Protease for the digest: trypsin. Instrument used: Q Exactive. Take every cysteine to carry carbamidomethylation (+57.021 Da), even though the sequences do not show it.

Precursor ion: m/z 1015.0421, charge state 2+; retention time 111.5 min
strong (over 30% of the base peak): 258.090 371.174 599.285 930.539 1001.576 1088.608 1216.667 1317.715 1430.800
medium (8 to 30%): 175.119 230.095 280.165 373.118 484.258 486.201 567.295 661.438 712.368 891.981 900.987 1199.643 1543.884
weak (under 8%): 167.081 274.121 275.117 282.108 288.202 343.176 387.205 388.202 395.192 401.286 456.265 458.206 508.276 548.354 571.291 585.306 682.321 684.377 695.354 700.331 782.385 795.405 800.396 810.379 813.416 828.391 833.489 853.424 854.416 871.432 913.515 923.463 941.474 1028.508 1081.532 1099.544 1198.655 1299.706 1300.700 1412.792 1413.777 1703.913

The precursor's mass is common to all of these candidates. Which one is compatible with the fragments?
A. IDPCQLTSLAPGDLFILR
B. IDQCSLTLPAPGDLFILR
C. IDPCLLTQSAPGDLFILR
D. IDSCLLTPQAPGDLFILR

Choice C, IDPCLLTQSAPGDLFILR. How many b and y ions does each candidate match? 15 for A, 11 for B, 22 for C and 11 for D.

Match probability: 0.99
Peak identities: y1 at 175.119 | int. PC-CO at 230.095 | int. PC at 258.090 | int. CL at 274.121 | y2 at 288.202 | int. PCL at 371.174 | int. DPC at 373.118 | int. CLL at 387.205 | y3 at 401.286 | a4 at 458.206 | int. PCLL at 484.258 | b4 at 486.201 | y4 at 548.354 | a5 at 571.291 | int. PCLLT at 585.306 | b5 at 599.285 | y5 at 661.438 | a6 at 684.377 | b6 at 712.368 | b7-H2O at 795.405 | b7 at 813.416 | y7 at 833.489 | y16-H2O++ at 891.981 | y16++ at 900.987 | y8-NH3 at 913.515 | b8-H2O at 923.463 | y8 at 930.539 | b8 at 941.474 | y9 at 1001.576 | b9 at 1028.508 | b10-H2O at 1081.532 | y10 at 1088.608 | b10 at 1099.544 | y11-H2O at 1198.655 | y11-NH3 at 1199.643 | y11 at 1216.667 | y12-H2O at 1299.706 | y12-H2O M+1 at 1300.700 | y12 at 1317.715 | y13-H2O at 1412.792 | y13-NH3 at 1413.777 | y13 at 1430.800 | y14 at 1543.884 | y15 at 1703.913